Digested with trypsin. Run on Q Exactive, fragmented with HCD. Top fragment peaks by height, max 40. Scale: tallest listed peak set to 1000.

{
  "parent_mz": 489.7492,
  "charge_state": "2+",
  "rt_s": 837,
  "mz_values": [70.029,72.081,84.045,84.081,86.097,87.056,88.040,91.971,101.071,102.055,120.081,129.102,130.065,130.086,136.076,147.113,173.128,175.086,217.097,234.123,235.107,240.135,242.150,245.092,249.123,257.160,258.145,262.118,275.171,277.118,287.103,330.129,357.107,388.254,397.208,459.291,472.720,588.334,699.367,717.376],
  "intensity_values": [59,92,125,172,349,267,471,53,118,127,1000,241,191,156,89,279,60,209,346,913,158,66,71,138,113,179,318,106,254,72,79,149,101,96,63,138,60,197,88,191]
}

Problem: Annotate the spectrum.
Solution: 120.081 is immonium F | 234.123 is a(2) | 86.097 is immonium L/I | 258.145 is y(2)-NH3 | 147.113 is y(1) | 87.056 is a(1) | 275.171 is y(2) | 129.102 is y(1)-H2O | 588.334 is y(5) | 717.376 is y(6) | 257.160 is y(2)-H2O | 84.081 is immonium K-NH3 | 130.086 is y(1)-NH3 | 330.129 is internal-EEA | 245.092 is b(2)-NH3 | 459.291 is y(4) | 102.055 is immonium E | 84.045 is immonium E-H2O | 101.071 is immonium Q | 249.123 is internal-FE-CO | 262.118 is b(2) | 388.254 is y(3) | 699.367 is y(6)-H2O | 277.118 is internal-FE | 242.150 is internal-IQ

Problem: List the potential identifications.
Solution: NFEEAIQK
Match probability: 99%

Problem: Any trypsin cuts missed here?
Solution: Missed sites: 0.

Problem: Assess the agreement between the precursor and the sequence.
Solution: Theoretical m/z = 489.7482, thus error = +2.1 ppm.